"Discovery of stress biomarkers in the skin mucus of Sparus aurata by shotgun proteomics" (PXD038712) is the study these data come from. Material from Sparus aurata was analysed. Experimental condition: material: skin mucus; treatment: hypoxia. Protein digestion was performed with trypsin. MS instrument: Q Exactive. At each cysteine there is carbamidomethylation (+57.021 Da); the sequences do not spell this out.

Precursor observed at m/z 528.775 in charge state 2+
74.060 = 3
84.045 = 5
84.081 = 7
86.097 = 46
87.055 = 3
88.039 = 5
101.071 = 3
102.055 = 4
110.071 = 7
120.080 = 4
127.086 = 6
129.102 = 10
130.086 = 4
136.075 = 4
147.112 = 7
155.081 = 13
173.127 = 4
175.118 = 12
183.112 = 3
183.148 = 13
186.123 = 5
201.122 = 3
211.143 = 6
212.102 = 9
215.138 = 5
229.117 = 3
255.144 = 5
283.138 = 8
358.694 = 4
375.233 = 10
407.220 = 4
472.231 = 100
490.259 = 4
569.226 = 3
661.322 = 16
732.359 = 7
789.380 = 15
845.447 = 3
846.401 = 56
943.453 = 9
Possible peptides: {"LPGGAGNDSLR": 0.99}
Modifications: none
Elemental formula: C43H73N15O16
Calculated mass: 1055.5360 Da
Matched intensity: 80%
Backbone bonds with an ion: 8 of 10
Assigned peaks:
* 472.231 = y10++
* 846.401 = y9
* 86.097 = L/I immonium
* 661.322 = y6
* 789.380 = y8
* 183.148 = a2
* 155.081 = int PG
* 175.118 = y1
* 375.233 = y3
* 212.102 = int PGG
* 943.453 = y10
* 283.138 = int PGGA
* 732.359 = y7
* 211.143 = b2
* 127.086 = int PG-CO
* 88.039 = D immonium
* 173.127 = int SL-CO
* 490.259 = y4
* 201.122 = int SL
* 183.112 = int SL-H2O
* 87.055 = N immonium